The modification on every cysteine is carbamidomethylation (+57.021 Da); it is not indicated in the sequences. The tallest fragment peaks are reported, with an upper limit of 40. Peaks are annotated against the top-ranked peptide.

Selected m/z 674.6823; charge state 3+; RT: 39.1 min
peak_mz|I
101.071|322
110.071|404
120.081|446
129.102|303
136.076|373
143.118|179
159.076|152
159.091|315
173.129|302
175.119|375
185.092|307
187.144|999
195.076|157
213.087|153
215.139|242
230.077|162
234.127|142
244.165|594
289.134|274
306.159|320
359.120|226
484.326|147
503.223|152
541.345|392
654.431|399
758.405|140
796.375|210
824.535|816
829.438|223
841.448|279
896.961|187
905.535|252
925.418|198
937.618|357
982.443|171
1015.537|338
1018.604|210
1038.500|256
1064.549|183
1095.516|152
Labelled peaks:
| m/z | ion |
|---|---|
| 175.119 | y1 +R |
| 484.326 | y4 +PVI |
| 541.345 | y5 +G |
| 654.431 | y6 +L |
| 824.535 | y8 +GI |
| 937.618 | y9 +L |
| 841.448 | y15++ |
| 213.087 | b2 +DP |
| 896.961 | y16-NH3++ |
| 195.076 | b2-H2O |
| 185.092 | a2 |
| 101.071 | immonium Q |
| 110.071 | immonium H |
| 136.076 | immonium Y |
Rank 1: DPQGEYEEHLGILGPVIR [0.90]
Formula: C90H140N24O29 | Theoretical neutral mass: 2021.0218 Da | Error: +1.6 ppm | Matched intensity: 40% | Bonds covered: 8 of 17 | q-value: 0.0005 | Measured neutral mass: 2021.025 Da | Order taken from the database: D1-P2, G4-H9, G11-I12, P15-I17

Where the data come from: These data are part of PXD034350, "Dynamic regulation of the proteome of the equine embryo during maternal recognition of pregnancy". The sample was prepared from Equus caballus. Sample conditions: material: embryo (conceptus). Digestion enzyme: trypsin. Mass spectrometer: Q Exactive HF. Fragmentation method: HCD.